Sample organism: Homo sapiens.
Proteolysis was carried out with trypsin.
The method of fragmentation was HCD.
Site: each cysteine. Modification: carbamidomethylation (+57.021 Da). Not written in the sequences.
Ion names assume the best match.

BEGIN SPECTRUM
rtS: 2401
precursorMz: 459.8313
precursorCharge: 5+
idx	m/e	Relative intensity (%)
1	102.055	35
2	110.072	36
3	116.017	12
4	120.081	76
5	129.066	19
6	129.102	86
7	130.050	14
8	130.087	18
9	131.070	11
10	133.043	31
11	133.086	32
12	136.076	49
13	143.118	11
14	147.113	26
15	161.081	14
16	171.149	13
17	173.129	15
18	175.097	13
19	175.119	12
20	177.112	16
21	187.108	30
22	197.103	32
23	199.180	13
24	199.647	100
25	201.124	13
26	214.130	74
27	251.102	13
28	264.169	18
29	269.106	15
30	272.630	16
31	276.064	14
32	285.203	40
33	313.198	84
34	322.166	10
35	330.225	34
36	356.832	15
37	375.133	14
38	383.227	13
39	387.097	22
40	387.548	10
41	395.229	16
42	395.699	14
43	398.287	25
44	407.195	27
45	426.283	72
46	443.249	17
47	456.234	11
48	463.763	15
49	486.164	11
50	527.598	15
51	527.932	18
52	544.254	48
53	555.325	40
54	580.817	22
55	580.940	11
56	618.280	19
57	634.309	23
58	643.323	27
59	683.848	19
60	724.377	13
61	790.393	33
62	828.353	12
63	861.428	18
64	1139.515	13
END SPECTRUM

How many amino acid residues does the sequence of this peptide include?
The peptide is 19 residues long.

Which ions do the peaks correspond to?
y1 = 147.113 | y3 = 407.195 | y4 = 544.254 | y4^2 = 272.630 | y5 = 643.323 | y5^2 = 322.166 | y6 = 790.393 | y6^2 = 395.699 | y7 = 861.428 | y9 = 1139.515 | y10^2 = 634.309 | y11^2 = 683.848 | y11^3 = 456.234 | y13^3 = 527.598 | y14^3 = 580.940 | b2 = 214.130 | b3 = 313.198 | b4 = 426.283 | b5 = 555.325 | y1-H2O = 129.102 | y1-NH3 = 130.087 | y12-H2O^2 = 724.377 | b2-NH3 = 197.103 | a3 = 285.203 | a4 = 398.287 | internal HM = 269.106 | internal CD = 276.064 | internal CDV = 375.133 | E immonium = 102.055 | H immonium = 110.072 | F immonium = 120.081 | C(cam) immonium = 133.043 | Y immonium = 136.076 | y13^3 iso1 = 527.932

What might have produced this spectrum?
- GRVIECDVVKDYAFVHMEK (99%)

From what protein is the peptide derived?
RNA-binding protein 14 (RBM14, Q96PK6), residues 103 to 121.

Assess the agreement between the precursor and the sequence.
The deviation from the calculated m/z of 459.8310 is +0.6 ppm.

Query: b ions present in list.
b2, b3, b4 and b5.

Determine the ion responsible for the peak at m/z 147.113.
Ion: y1. m/z: 147.113. Corresponds to the last residue (K), charge 1+.